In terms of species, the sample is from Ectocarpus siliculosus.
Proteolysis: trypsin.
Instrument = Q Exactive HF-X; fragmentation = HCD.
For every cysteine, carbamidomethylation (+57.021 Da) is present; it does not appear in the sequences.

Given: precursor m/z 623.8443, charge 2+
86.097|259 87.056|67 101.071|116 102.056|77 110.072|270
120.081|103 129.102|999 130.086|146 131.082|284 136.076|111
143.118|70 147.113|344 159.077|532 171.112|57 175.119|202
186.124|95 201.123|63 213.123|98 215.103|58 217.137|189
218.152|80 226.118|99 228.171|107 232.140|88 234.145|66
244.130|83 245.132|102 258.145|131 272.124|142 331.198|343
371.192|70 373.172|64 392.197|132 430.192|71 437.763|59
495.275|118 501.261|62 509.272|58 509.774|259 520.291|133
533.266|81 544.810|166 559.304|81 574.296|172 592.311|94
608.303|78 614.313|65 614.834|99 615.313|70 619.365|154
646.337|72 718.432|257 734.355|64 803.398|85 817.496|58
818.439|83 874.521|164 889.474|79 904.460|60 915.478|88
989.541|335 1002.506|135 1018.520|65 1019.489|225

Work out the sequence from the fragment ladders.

Precursor m/z 623.8443 at 2+ works out to 1245.674 Da neutral mass.

y series from the C-terminal end, starting value H2O + H+ (19.018):
y1 147.113: +128.095 = K
y3 392.197: +245.084 = a gap, perhaps M + N
y4 520.291: +128.094 = K
y5 619.365: +99.074 = V
y6 718.432: +99.067 = V
y7 817.496: +99.064 = V
y8 874.521: +57.025 = G
y9 989.541: +115.020 = D
Whole peptide (MH+) minus the last y ion: 257.14 = a gap, perhaps E + K, or R + T

b series, read from the N-terminus, starting from a proton (1.007):
b2 159.077: +158.070 = a gap, perhaps A + S, or G + T
b3 258.145: +99.068 = V
b4 373.172: +115.027 = D
b5 430.192: +57.020 = G

Combined: (158.070 Da)VDGVVVK(245.084 Da)K. These steps give only the mass of each gap.

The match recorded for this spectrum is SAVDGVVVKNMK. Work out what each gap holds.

158.070 Da is SA, whose residues add up to 158.069.
245.084 Da is NM, whose residues add up to 245.083.
Total: 1245.675 Da calculated, 1245.674 Da from the precursor.

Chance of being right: 0.99
Matched peaks: 87.056 = imm(N), 129.102 = y1-H2O, 130.086 = y1-NH3, 131.082 = a2, 147.113 = y1, 159.077 = b2, 258.145 = b3, 272.124 = int. VDG, 371.192 = int. VDGV, 373.172 = b4, 392.197 = y3, 430.192 = b5, 437.763 = y8(2+), 495.275 = y9(2+), 520.291 = y4, 544.810 = y10(2+), 614.834 = precursor-H2O(2+), 619.365 = y5, 718.432 = y6, 817.496 = y7, 874.521 = y8, 989.541 = y9